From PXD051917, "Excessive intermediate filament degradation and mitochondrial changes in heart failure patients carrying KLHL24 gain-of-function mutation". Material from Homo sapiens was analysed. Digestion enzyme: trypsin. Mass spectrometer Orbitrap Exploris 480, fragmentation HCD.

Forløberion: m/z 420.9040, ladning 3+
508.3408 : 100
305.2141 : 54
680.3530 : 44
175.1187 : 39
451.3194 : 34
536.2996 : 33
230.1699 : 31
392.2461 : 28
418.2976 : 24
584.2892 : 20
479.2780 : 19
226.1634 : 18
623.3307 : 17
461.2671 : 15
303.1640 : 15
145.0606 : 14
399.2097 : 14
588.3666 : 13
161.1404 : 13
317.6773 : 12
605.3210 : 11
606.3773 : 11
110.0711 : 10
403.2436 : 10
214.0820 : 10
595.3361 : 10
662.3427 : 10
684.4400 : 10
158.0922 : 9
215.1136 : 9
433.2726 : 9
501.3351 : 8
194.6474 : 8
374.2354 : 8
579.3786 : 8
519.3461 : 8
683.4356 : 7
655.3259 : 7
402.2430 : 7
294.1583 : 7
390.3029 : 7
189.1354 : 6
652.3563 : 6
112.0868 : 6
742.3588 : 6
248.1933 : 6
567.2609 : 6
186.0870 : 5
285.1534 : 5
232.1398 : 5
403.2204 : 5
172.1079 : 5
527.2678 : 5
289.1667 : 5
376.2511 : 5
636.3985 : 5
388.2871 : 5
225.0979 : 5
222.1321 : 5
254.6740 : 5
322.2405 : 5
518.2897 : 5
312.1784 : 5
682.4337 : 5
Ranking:
- [TMTpro]-LTSAGQSHR [99%]
Monoisotopic mass: 1259.6907 Da | Explained intensity: 29% | Bond coverage: 8 of 8 | Precursor neutral mass: 1259.690 Da | Stretches of unproven order: none
Identified fragments: 110.0711 [H immonium]; 112.0868 [R-NH3 immonium]; 158.0922 [y1-NH3]; 175.1187 [y1]; 305.2141 [tag ion]; 312.1784 [y2]; 390.3029 [a1]; 399.2097 [y3]; 418.2976 [b1]; 501.3351 [b2-H2O]; 519.3461 [b2]; 527.2678 [y4]; 567.2609 [y5-NH3]; 584.2892 [y5]; 588.3666 [b3-H2O]; 606.3773 [b3]; 655.3259 [y6]; 742.3588 [y7]